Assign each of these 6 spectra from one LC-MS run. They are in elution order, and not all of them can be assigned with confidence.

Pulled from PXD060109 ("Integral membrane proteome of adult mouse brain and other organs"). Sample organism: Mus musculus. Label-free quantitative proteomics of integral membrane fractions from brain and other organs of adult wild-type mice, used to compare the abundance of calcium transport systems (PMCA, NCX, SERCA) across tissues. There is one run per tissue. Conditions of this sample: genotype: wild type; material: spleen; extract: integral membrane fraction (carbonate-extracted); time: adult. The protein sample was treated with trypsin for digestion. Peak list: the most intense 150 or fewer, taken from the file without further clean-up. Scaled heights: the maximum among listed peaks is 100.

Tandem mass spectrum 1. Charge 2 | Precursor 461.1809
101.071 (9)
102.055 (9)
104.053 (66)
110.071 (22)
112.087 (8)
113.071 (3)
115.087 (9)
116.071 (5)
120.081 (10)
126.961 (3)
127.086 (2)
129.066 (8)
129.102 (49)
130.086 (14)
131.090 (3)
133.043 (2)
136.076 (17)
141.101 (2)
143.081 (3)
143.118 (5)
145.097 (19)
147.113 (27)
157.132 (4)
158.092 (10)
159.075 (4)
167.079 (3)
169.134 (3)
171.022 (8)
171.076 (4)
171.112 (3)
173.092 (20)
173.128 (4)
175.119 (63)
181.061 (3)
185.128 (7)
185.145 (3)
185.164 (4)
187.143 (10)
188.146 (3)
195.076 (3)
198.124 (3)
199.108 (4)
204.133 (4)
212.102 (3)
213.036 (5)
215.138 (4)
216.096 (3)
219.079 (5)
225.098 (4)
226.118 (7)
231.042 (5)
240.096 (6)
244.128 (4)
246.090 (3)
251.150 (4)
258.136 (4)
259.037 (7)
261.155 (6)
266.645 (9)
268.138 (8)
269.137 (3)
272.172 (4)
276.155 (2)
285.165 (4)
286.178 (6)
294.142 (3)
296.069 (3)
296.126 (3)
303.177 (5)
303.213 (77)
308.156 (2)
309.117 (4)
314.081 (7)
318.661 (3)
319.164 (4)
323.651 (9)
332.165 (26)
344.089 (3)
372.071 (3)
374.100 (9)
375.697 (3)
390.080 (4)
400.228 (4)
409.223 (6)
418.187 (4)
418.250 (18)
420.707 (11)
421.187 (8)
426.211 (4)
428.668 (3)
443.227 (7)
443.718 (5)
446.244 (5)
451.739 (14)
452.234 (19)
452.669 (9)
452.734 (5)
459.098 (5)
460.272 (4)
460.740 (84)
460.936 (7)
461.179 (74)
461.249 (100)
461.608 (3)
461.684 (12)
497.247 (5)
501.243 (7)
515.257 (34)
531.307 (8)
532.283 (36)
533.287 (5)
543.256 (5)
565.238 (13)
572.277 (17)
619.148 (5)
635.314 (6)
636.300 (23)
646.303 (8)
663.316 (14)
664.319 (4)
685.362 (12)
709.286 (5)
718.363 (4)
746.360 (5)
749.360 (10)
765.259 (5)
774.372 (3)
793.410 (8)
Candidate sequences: no peptide assigned

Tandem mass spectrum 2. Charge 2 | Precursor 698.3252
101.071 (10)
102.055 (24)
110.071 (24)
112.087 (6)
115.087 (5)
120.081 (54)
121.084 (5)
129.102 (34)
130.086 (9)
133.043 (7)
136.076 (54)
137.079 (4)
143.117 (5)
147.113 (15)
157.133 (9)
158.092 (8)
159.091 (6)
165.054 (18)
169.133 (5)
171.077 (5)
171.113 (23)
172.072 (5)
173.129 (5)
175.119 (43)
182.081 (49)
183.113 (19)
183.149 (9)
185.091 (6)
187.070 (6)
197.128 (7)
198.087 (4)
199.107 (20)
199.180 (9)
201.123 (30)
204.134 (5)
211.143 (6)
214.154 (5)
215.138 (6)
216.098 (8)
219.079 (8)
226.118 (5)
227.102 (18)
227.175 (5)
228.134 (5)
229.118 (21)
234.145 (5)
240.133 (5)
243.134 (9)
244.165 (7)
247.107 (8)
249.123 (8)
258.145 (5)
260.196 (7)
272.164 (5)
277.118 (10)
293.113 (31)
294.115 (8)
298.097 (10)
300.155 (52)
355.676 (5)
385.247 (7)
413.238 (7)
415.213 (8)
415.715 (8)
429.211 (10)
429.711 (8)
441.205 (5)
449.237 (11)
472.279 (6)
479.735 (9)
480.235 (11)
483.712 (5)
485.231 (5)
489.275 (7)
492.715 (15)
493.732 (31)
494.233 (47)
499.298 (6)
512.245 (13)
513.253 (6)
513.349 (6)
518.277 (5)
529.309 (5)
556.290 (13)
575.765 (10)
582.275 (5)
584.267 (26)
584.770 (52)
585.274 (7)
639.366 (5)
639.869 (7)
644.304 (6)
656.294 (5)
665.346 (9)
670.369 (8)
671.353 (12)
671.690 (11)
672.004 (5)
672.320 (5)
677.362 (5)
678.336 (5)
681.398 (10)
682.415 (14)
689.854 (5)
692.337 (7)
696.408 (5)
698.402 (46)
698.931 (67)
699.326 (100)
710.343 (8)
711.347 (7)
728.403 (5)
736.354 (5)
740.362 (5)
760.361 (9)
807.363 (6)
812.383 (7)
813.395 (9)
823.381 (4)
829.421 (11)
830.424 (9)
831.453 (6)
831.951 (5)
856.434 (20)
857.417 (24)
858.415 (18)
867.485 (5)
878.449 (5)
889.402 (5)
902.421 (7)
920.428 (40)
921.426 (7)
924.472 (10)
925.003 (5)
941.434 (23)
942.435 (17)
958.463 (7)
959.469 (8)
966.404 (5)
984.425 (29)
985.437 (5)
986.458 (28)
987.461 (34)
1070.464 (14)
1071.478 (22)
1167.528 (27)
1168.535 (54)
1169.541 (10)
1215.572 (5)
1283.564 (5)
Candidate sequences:
  LDPEERPTFEY - medium
Peak assignments: imm E 102.055; imm R-NH3 112.087; imm F 120.081; imm F isotope 121.084; imm Y 136.076; imm Y isotope 137.079; y1 182.081; a2 201.123; b2 229.118; y2-H2O 293.113; y2-H2O isotope 294.115; internal-PEER 512.245; y9^2 584.267; y5 656.294; internal-PEERPT 710.343; internal-PEERPT isotope 711.347; b6 740.362; y6 812.383; y7 941.434; y7 isotope 942.435; y8 1070.464; y9 1167.528

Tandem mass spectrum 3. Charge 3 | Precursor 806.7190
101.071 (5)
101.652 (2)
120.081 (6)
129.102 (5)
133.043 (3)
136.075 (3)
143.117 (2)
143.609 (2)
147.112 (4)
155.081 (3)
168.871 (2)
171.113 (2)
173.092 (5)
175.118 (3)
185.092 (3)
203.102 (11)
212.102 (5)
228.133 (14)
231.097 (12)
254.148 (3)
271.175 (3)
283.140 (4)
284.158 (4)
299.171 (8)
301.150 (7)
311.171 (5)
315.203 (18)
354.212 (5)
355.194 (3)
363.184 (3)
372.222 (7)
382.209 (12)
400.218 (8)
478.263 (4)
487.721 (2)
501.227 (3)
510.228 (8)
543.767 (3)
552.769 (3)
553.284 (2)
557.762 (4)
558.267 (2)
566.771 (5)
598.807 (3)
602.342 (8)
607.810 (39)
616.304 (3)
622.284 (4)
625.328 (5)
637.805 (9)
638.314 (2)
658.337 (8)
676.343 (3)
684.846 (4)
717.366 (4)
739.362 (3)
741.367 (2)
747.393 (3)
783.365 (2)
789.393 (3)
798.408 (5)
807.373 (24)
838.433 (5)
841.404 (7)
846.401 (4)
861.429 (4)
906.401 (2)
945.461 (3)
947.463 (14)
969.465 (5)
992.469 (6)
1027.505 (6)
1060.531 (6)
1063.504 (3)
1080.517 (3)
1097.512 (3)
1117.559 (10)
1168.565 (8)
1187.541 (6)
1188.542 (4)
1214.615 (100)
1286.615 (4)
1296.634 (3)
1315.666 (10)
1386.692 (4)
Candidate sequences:
  TEALN(+0.98)HHNTLVC(+57.02)SVTDFYPAK - low
  TEALNHHN(+0.98)TLVC(+57.02)SVTDFYPAK - low
The site of the modification is ambiguous.
Peak assignments (best match): imm F 120.081; y1-H2O 129.102; imm C(cam) 133.043; imm Y 136.075; y1 147.112; a2 203.102; b2 231.097; y3 315.203; y4 478.263; b9-H2O^2 501.227; b9^2 510.228; b10-H2O^2 557.762; b10-H2O^2 isotope 558.267; b10^2 566.771; b11^2 616.304; y5 625.328; y7 841.404; y9 1027.505; y10 1187.541; y10 isotope 1188.542; y11 1286.615

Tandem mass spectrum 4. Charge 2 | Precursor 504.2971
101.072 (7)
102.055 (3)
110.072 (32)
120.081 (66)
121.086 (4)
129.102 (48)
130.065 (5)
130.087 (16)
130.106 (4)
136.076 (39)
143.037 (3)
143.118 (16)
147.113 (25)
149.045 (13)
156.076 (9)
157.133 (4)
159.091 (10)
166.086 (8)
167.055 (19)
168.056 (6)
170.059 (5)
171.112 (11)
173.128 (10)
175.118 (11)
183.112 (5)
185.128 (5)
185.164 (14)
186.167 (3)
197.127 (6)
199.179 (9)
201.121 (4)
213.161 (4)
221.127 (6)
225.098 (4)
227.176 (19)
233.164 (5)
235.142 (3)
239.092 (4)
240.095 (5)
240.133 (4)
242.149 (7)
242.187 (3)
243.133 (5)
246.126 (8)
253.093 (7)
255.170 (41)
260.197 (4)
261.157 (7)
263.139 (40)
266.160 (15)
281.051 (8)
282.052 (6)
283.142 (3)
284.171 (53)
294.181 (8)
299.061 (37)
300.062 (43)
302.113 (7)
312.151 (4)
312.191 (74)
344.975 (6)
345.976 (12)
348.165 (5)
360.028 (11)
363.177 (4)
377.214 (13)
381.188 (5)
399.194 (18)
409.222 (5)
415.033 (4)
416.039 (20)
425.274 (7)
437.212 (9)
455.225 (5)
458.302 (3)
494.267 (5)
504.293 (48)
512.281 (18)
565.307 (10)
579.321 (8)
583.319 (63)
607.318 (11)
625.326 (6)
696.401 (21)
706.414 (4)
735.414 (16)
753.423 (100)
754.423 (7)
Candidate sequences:
  (+27.99)-LIGLALDHK - fairly high
Peak assignments: imm H 110.072; y1-H2O 129.102; y1-NH3 130.087; y1-H2O isotope 130.106; internal-IG-CO 143.118; y1 147.113; internal-LA-CO 157.133; internal-IG 171.112; internal-LA 185.128; internal-DH-CO 225.098; a2 227.176; internal-GLA 242.149; internal-DH 253.093; b2 255.170; y2-H2O 266.160; y2 284.171; b3-H2O 294.181; b3 312.191; y7^2 377.214; y3-H2O 381.188; y3 399.194; b4 425.274; internal-ALDH 437.212; y4-H2O 494.267; prec^2 504.293; y4 512.281; y5-H2O 565.307; y5 583.319; y6 696.401; b7-H2O 706.414; y7-H2O 735.414; y7 753.423; y7 isotope 754.423

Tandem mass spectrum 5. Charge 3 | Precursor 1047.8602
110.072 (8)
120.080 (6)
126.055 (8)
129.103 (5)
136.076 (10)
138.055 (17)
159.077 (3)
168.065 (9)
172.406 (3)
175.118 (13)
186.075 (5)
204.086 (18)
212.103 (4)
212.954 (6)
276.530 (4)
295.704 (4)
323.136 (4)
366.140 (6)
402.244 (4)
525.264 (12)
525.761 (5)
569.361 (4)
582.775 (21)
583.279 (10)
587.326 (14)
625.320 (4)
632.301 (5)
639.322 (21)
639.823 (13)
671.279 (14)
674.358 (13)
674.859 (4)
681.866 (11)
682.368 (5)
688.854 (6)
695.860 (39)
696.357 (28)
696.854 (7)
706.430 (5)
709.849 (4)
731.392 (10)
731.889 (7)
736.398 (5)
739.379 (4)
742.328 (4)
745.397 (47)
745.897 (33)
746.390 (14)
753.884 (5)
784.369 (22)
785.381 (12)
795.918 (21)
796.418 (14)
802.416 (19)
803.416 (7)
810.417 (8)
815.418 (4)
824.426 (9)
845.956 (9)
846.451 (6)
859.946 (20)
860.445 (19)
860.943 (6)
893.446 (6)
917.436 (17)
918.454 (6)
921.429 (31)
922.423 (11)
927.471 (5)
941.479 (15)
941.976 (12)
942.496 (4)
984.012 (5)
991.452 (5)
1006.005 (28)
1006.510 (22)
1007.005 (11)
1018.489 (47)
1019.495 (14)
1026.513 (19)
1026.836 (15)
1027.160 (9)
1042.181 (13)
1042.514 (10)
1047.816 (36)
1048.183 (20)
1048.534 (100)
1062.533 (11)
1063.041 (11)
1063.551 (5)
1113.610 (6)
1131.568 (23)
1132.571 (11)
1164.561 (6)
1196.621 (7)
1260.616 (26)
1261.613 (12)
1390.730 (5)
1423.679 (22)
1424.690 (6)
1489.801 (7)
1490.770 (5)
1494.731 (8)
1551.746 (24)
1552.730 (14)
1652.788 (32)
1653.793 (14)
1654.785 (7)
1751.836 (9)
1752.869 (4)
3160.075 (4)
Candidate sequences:
  C(+39.99)LREEIHKDLLVTGAYEITDQSGGAGGLR - medium
Peak assignments: imm H 110.072; imm Y 136.076; internal-TG 159.077; y1 175.118; y4 402.244; b8^2 525.264; b8^2 isotope 525.761; b9^2 582.775; b9^2 isotope 583.279; y7 587.326; b10^2 639.322; b10^2 isotope 639.823; b5 671.279; y8 674.358; b11^2 695.860; b11^2 isotope 696.357; b11^2 2nd isotope 696.854; b12-H2O^2 736.398; b12^2 745.397; b12^2 isotope 745.897; b6 784.369; b13^2 795.918; b13^2 isotope 796.418; y9 802.416; y9 isotope 803.416; b14-H2O^2 815.418; b14^2 824.426; b15^2 859.946; b15^2 isotope 860.445; b15^2 2nd isotope 860.943; y10 917.436; b7 921.429; b16^2 941.479; b16^2 isotope 941.976; b17^2 1006.005; b17^2 isotope 1006.510; b17^2 2nd isotope 1007.005; y11 1018.489; y11 isotope 1019.495; prec-NH3^3 1042.181; prec-NH3^3 isotope 1042.514; b18^2 1062.533; b18^2 isotope 1063.041; b18^2 2nd isotope 1063.551; y12 1131.568; y12 isotope 1132.571; b9 1164.561; y13 1260.616; y13 isotope 1261.613; b11 1390.730; y14 1423.679; y14 isotope 1424.690; b12 1489.801; y28-H2O^2 1490.770; y15 1494.731; y16 1551.746; y17 1652.788; y17 isotope 1653.793; y17 2nd isotope 1654.785; y18 1751.836

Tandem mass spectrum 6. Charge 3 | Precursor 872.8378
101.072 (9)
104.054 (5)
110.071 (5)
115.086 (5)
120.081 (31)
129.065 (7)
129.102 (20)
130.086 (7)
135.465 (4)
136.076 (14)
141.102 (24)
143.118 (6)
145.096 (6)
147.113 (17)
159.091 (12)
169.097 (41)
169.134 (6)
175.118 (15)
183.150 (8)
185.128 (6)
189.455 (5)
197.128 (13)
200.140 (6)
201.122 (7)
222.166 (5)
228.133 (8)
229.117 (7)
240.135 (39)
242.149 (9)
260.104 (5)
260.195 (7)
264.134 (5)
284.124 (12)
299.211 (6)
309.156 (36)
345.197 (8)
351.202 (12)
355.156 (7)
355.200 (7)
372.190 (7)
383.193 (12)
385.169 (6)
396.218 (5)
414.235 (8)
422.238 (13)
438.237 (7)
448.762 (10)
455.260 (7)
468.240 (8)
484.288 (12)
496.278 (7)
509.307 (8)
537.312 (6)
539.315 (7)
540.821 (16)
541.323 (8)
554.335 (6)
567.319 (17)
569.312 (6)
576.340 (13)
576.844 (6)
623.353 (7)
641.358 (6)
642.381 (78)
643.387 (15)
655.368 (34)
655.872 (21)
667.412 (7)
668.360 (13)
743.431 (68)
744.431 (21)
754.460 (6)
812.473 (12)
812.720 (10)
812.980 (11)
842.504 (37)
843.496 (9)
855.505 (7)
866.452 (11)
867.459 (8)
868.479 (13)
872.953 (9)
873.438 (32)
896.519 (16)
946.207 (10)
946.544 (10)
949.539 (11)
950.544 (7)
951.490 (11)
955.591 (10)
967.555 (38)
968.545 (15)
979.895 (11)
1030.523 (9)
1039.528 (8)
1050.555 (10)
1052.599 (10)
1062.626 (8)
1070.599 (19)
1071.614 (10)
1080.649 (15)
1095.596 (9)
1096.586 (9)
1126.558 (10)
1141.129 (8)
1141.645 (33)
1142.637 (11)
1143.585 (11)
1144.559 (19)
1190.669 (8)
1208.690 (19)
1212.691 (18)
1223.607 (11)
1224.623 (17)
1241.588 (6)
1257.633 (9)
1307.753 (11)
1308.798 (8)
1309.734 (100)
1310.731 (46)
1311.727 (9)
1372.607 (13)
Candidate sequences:
  VGGINLLTAGALAGVPAAS(+27.99)LVTPADVIK - fairly high
Peak assignments: internal-AG-CO 101.072; internal-AG 129.065; a2 129.102; y1-NH3 130.086; internal-PA-CO 141.102; y1 147.113; internal-PA 169.097; internal-VP-CO 169.134; internal-AL 185.128; internal-VP 197.128; internal-IN-CO 200.140; internal-VT 201.122; internal-IN 228.133; internal-S(+27.99)L 229.117; internal-PAA 240.135; internal-GAL 242.149; y2 260.195; internal-PAD 284.124; internal-PADV 383.193; internal-TPAD 385.169; internal-PADVI 496.278; b6-NH3 537.312; b6 554.335; y6 642.381; y6 isotope 643.387; y13^2 655.368; y13^2 isotope 655.872; b7 667.412; y7 743.431; y7 isotope 744.431; y8 842.504; b10 896.519; b11-H2O 949.539; b11-H2O isotope 950.544; y9 955.591; b11 967.555; y10-H2O 1052.599; b12-H2O 1062.626; y10 1070.599; b12 1080.649; y11 1141.645; b14-H2O 1190.669; b14 1208.690; y12 1212.691; b15 1307.753; y13 1309.734; y13 isotope 1310.731; y13 2nd isotope 1311.727